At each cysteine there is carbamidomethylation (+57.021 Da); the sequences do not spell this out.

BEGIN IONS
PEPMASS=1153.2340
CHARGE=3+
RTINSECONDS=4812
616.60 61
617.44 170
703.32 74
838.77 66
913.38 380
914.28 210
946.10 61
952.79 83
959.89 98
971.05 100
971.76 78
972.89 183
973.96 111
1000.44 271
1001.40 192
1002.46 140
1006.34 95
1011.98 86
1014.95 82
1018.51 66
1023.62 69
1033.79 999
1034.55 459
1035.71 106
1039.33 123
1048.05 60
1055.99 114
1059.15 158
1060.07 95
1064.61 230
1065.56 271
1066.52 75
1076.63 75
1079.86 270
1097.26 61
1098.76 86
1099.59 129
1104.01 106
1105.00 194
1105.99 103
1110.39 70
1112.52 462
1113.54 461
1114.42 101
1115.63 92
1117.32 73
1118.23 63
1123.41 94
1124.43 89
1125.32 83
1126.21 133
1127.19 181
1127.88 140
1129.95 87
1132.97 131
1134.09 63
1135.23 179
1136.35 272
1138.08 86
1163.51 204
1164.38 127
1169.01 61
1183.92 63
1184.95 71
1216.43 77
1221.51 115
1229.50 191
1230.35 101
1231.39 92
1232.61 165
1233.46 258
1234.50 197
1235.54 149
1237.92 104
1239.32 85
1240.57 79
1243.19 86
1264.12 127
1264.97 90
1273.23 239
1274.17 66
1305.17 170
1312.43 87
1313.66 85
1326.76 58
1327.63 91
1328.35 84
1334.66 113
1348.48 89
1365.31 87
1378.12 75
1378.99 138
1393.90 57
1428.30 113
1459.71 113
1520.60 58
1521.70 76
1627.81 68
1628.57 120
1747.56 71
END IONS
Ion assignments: 1112.52 (b19++), 913.38 (y10), 1000.44 (y11), 1273.23 (b22++), 914.28 (y10 iso1), 1163.51 (y12), 1001.40 (y11 iso1), 1229.50 (b21++), 1264.12 (y24++ or b22-H2O++), 1164.38 (y12 iso1), 1055.99 (b18++), 971.05 (b16++), 1216.43 (y13-H2O), 1627.81 (b30++), 1183.92 (y23++), 1520.60 (b28++)
Possible peptides:
- FEVDLVEVCHPNNCNIGLLAYSPLGGGNLTGK	very strong, 99%
Precursor mass error: -0.1 ppm | Matched intensity: 21% | Bond coverage: 9 of 31 | Stretches of unproven order: F1-C9, H10-I16, G17-L18, P23-N28, L29-T30, G31-K32

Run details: The digest was prepared with trypsin. Fragmentation method: CID. Expect fragment mass errors of up to 0.5 m/z.